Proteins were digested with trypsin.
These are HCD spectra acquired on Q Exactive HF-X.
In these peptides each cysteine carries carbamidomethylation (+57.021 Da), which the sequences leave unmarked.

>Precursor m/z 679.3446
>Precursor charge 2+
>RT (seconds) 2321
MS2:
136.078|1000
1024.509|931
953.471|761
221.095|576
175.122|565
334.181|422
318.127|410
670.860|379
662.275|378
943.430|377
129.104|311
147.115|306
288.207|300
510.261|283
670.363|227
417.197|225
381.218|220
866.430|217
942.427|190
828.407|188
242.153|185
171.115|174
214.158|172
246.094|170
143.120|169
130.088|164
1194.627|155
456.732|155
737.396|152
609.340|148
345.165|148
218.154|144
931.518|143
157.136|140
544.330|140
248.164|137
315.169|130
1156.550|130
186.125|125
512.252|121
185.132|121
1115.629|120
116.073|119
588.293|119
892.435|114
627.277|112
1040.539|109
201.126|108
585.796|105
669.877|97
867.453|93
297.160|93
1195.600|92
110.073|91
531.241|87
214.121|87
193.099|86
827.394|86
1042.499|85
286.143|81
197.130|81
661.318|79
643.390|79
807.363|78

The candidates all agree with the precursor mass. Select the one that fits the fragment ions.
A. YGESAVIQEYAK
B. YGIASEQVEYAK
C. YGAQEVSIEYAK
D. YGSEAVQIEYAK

B: YGIASEQVEYAK. Matching b and y ions: 5 for A, 10 for B, 5 for C and 5 for D.

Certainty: secure
Matched peaks:
147.115	y1
218.154	y2
381.218	y3
510.261	y4
737.396	y6
866.430	y7
953.471	y8
1024.509	y9
1194.627	y11
221.095	b2
334.181	b3
129.104	y1-H2O
130.088	y1-NH3
201.126	y2-NH3
193.099	a2
242.153	int(GIA)
136.078	imm(Y)